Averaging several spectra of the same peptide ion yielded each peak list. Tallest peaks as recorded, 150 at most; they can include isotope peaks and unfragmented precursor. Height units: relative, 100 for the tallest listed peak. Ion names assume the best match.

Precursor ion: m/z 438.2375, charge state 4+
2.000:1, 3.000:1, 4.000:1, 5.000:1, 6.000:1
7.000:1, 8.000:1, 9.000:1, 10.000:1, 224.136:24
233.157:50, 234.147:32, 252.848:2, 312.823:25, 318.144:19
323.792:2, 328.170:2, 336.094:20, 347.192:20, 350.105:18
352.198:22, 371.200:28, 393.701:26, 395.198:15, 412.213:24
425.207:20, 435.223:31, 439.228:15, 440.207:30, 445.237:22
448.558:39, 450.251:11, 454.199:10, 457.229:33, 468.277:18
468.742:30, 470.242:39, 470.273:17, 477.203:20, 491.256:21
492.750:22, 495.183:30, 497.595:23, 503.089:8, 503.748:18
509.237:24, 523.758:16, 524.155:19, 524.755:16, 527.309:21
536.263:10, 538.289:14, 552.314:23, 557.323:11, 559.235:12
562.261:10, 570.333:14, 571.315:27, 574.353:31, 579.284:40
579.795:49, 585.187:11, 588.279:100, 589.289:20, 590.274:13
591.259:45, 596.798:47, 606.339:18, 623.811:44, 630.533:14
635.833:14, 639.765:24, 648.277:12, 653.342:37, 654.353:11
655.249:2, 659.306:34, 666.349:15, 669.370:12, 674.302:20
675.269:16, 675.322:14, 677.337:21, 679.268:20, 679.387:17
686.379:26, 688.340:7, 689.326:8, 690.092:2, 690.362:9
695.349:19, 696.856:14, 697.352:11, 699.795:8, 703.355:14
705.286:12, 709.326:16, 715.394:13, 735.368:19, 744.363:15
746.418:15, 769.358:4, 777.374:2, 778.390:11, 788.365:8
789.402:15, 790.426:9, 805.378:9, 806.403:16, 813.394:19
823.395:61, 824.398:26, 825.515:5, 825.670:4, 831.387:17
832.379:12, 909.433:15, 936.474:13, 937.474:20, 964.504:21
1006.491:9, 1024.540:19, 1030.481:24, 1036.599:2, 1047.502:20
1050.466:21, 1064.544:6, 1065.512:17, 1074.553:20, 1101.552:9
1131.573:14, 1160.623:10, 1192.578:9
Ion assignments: y2+ 234.147; y3+ 371.200; y5+ 571.315; y7+ 823.395; y8+ 936.474; y8++ 468.742; y10+ 1192.578; y10++ 596.798; y11++ 653.342; y12++ 696.856; b4+ 445.237; b6+ 686.379; b12++ 690.362; y7-H2O+ 805.378; y9-NH3+ 1047.502; y9-H2O++ 523.758; y10-NH3++ 588.279; y12-NH3++ 688.340; a2+ 233.157; int SLHS 425.207; int SLQQ 457.229; y12++ 13C 697.352; y7+ 13C 824.398
First choice: FIPSLQQLHDSLHSK
ID confidence: 99%
Alternatives: n/a
PTMs: none | Elemental formula: C79H124N22O23 | Monoisotopic mass: 1748.9210 Da | Explained intensity: 27% | Residues the ladder does not order: F1-P3, H9-D10, S11-L12, S14-K15

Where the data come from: Species of origin: Zea mays. Fragment ions were generated by CID.